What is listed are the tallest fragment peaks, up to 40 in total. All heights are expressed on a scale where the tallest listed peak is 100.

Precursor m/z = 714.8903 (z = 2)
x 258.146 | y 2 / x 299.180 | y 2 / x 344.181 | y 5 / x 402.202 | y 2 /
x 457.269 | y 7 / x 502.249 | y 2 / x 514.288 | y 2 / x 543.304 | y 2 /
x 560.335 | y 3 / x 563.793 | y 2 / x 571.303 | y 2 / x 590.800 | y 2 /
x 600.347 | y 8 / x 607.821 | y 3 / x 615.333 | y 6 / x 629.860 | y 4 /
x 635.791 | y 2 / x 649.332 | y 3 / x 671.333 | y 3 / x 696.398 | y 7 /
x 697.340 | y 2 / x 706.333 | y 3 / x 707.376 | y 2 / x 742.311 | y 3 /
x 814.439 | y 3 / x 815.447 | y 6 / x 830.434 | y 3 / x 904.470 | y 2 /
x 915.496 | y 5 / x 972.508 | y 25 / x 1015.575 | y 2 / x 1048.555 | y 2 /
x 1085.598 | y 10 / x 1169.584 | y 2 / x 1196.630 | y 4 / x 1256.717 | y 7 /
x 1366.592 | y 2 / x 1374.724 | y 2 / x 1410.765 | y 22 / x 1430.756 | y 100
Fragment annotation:
| m/z | ion |
|---|---|
| 600.347 | y4 |
| 814.439 | y6 +VD |
| 915.496 | y7 +T |
| 972.508 | y8 +G |
| 1085.598 | y9 +L |
| 543.304 | y9++ |
| 607.821 | y10++ +E |
| 344.181 | b3 +LTE |
| 457.269 | b4 +L |
| 514.288 | b5 +G |
| 615.333 | b6 +T |
| 1196.630 | y10-H2O |
| 649.332 | y11-H2O++ |
| 696.398 | b7-H2O |
| 258.146 | int(GTV) |
Possible peptides:
  LTELGTVDPK[hydroxyisobutyryl]NR | 85%
  anything else | 15%
PTMs: hydroxyisobutyrylation on K10 | Chemical formula: C61H105N17O22 | Bonds covered: 6 of 11 | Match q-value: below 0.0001 | Protein's organism: Mus musculus

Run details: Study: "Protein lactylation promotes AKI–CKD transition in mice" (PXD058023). Sample from Mus musculus. Sample conditions: material: kidney. The peptides come from proteins digested with trypsin. Which instrument? timsTOF Pro. Fragment peaks have been charge-reduced to 1+ wherever their charge could be determined.